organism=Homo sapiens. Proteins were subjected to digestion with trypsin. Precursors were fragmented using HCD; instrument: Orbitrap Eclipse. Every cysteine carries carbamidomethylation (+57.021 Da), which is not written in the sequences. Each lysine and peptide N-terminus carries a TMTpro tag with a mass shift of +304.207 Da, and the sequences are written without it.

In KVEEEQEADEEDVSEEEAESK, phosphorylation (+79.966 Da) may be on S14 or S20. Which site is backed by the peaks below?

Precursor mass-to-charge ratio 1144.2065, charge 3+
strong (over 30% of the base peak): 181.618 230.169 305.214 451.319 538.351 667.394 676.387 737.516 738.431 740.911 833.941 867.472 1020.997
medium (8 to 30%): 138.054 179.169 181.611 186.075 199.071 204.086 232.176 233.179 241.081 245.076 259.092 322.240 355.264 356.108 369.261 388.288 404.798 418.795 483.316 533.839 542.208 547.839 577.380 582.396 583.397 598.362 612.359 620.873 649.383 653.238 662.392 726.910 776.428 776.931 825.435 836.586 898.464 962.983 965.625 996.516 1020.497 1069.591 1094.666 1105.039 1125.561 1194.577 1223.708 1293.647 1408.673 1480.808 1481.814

ion(s): y2 at 538.351, y4 at 738.431 and y5 at 867.472 | fits: S14 | does not fit: S20. The peptide is KVEEEQEADEEDVS[+79.9663]EEEAESK, with the modification on S14.

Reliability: secure, 99%
Annotated peaks: 241.081 internal EE-18 | 245.076 internal DE | 259.092 internal EE | 305.214 tag ion | 369.261 b1^2+ | 418.795 b2^2+ | 451.319 y1 | 483.316 b3^2+ | 538.351 y2 | 547.839 b4^2+ | 612.359 b5^2+ | 649.383 y3-18 | 667.394 y3 | 676.387 b6^2+ | 737.516 b1 | 738.431 y4 | 740.911 b7^2+ | 776.428 b8^2+ | 776.931 b8^2+ M+1 | 825.435 b9-17^2+ | 833.941 b9^2+ | 836.586 b2 | 867.472 y5 | 898.464 b10^2+ | 962.983 b11^2+ | 965.625 b3 | 996.516 y6 | 1020.497 b12^2+ | 1020.997 b12^2+ M+1 | 1094.666 b4 | 1125.561 y7 | 1194.577 y8-98 | 1223.708 b5 | 1293.647 y9-98 | 1408.673 y10-98 | 1480.808 b7 | 1481.814 b7 M+1